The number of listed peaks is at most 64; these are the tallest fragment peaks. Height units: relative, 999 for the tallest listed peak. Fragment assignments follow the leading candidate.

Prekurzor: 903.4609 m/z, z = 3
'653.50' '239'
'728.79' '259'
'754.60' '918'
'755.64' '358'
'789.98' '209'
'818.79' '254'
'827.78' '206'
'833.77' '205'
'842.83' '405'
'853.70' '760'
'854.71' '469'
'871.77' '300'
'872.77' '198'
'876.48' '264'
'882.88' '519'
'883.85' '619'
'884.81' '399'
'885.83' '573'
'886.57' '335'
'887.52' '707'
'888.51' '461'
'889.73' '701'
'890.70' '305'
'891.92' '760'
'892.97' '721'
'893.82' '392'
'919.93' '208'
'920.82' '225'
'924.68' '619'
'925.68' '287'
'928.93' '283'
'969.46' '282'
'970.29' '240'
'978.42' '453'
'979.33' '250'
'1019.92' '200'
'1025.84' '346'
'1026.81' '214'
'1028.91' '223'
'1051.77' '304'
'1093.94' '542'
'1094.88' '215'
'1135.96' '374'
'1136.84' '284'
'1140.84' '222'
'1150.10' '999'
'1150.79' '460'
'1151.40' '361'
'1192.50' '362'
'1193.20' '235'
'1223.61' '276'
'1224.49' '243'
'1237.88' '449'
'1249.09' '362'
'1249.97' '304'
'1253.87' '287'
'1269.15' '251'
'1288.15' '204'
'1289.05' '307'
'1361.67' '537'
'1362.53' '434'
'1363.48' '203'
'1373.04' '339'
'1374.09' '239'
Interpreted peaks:
653.50  y5
728.79  b13(2+)
754.60  y6
755.64  y6 M+1
789.98  y14(2+)
818.79  y15(2+)
833.77  b15-H2O(2+)
842.83  b15(2+)
853.70  y7
854.71  y7 M+1
882.88  y16(2+)
924.68  y8
925.68  y8 M+1
928.93  b17(2+)
978.42  b18(2+)
1019.92  b19-H2O(2+)
1025.84  y9
1026.81  y9 M+1
1028.91  b19(2+)
1135.96  y20(2+)
1192.50  y21(2+)
1249.09  y22(2+)
1253.87  y11
Leading candidate: VIILM(+15.99)DEDKGPDLNNTAVTAM(+15.99)FIR [confident, 99%]
Elemental formula: C117H194N30O39S2; Calculated monoisotopic mass: 2707.3561 Da; Intensity explained: 36%; Cleavages seen: 12 of 23; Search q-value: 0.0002; Precursor neutral mass: 2707.361 Da

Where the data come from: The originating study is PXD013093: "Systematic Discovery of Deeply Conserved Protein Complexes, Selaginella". The sample was obtained from Selaginella moellendorffii. The sample: run type: fraction series; material: green tissue; extract: native protein extract, size exclusion chromatography; fraction: SEC fraction 05. Digest: trypsin. Instrument: Orbitrap Fusion Lumos. MS2 resolution: low (0.5 m/z tolerance).